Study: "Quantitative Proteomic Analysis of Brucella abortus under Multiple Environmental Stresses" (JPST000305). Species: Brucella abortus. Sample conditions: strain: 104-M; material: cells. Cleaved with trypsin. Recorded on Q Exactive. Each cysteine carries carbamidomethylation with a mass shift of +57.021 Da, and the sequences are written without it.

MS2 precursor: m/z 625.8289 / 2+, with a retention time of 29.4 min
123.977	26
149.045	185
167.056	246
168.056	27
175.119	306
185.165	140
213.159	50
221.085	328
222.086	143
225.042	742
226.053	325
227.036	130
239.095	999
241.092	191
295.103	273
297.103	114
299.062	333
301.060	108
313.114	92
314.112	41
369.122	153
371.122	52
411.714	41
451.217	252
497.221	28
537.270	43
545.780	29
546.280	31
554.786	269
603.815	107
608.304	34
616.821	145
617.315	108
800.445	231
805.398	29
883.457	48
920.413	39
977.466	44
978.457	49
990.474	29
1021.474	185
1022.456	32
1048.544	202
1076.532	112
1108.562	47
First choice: unidentified
Observed mass: 1249.643 Da